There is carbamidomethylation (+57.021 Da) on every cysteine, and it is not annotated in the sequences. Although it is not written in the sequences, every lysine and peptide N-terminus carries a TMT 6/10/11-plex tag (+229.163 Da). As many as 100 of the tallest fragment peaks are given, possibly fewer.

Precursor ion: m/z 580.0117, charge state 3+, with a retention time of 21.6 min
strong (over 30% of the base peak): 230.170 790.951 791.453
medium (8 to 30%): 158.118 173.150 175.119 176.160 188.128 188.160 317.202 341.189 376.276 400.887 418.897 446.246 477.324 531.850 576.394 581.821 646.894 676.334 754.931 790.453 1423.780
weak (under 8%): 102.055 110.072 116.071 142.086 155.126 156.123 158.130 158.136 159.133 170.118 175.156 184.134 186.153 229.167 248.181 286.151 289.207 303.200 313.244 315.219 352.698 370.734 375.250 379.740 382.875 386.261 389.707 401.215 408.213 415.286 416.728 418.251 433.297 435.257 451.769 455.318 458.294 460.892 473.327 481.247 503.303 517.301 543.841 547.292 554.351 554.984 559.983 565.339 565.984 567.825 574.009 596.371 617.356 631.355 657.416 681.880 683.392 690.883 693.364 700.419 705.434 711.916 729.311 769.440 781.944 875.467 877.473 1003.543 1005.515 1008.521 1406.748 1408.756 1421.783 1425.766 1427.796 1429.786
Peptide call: SETEKEVTK [99%]
Calculated monoisotopic mass: 1737.0129 Da
Precursor error: +0.2 ppm
Explained intensity: 35%
Backbone bonds with an ion: 8 of 8
Protein: Caveolae-associated protein 4 (Cavin4, A2AMM0)
Location: 313-321
Protein's organism: Mus musculus
Observed mass: 1737.013 Da
Termini: one end was not made by the enzyme
Order taken from the database: none
Labelled peaks: 376.276 y1 | 477.324 y2 | 576.394 y3 | 705.434 y4 | 531.850 y5(2+) | 596.371 y6(2+) | 646.894 y7(2+) | 317.202 b1 | 446.246 b2 | 547.292 b3 | 676.334 b4 | 517.301 b5(2+) | 581.821 b6(2+) | 631.355 b7(2+) | 681.880 b8(2+) | 289.207 a1 | 418.251 a2 | 574.009 precursor-18(3+) | 102.055 immonium E | 230.170 intact tag

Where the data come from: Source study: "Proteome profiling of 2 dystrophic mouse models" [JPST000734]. Sample from Mus musculus. Experimental condition: strain: C57BL/6 background; material: tibialis anterior muscle; health: mixed: healthy and Duchenne muscular dystrophy models; time: 16 weeks of age; multiplexed genotypes: wild type, mdx, mdx52 (3 mice each); fraction: IEF fraction 69. Proteins were proteolysed with trypsin. Tandem mass spectra were obtained on Q Exactive by means of HCD fragmentation.